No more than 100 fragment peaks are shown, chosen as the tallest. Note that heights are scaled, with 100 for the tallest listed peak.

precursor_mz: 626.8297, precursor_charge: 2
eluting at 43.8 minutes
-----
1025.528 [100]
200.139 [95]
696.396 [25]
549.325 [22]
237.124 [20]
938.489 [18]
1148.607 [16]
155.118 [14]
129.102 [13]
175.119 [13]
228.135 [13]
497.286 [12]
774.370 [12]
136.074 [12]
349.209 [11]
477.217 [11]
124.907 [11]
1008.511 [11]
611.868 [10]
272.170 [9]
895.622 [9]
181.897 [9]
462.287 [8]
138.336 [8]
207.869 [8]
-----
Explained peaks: 129.102 -> y1-H2O+; 200.139 -> a2+; 228.135 -> b2+; 349.209 -> y3+; 549.325 -> y5+; 696.396 -> y6+; 938.489 -> y8+; 1025.528 -> y9+
Best candidate: NISNQFSITTK
Confidence: very strong, 99%
Mods: none
Matched intensity: 61%
Cleavages seen: 5 of 10
Protein match: Secernin 3 (Scrn3, A0A0G2K189)
Location: 183-193
Protein's organism: Rattus norvegicus
Residues whose order the peaks leave open: N1-I2, N4-Q5, S7-I8, T9-K11

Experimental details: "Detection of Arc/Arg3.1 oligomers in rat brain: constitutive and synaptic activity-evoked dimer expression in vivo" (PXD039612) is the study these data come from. Sampled organism(s): Rattus norvegicus. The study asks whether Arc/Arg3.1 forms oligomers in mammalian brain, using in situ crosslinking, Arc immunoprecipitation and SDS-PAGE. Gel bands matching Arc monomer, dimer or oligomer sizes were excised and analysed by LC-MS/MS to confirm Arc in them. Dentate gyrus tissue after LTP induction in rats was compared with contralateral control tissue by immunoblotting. The protease here was trypsin. Note that the data were acquired on Orbitrap Exploris 480 with HCD fragmentation.